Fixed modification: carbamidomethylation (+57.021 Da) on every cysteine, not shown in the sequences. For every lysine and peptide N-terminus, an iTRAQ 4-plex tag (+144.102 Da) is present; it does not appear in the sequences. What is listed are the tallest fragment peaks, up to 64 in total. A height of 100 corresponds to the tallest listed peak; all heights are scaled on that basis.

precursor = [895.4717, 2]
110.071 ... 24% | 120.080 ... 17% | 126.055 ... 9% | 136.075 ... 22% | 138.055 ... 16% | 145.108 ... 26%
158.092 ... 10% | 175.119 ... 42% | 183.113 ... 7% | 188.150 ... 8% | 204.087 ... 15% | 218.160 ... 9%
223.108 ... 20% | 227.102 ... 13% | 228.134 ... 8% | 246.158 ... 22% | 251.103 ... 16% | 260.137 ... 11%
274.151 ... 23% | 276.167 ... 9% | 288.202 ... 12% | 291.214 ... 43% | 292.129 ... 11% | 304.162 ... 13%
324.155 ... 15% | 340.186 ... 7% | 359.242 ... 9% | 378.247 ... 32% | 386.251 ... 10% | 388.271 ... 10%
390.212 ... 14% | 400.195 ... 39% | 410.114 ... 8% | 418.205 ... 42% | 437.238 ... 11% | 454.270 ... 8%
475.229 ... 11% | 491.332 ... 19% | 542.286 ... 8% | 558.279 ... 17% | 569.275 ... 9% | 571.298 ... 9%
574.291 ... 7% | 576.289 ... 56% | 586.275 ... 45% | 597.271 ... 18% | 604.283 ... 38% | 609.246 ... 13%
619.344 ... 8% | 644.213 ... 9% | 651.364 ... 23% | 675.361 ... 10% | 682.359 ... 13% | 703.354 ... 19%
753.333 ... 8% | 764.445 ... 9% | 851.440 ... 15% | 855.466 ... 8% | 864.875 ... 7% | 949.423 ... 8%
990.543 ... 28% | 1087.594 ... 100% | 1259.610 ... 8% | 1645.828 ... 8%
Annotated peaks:
145.108 intact tag
227.102 int(PE)
246.158 a1
274.151 b1
291.214 y1
324.155 int(PPE)
340.186 int(PEL)
378.247 y2
390.212 a3
400.195 b3-H2O
418.205 b3
437.238 int(PPEL)
491.332 y3
576.289 a4
586.275 b4-H2O
597.271 int(PPELC)
604.283 b4
651.364 y4
675.361 a5
703.354 b5
764.445 y5
990.543 y7
1087.594 y8
First choice: EGSWVPPELCLSK [0.99]
Error: -2.0 ppm; Matched intensity: 57%; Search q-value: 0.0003; Species: Mus musculus

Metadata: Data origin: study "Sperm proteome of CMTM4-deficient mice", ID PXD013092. Sampled organism(s): Mus musculus. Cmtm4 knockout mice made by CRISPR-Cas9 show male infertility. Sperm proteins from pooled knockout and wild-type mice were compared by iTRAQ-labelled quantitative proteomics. Sample conditions: material: sperm; itraq mix: Cmtm4 knockout and wild type. Protease: trypsin. Spectra were acquired on Q Exactive.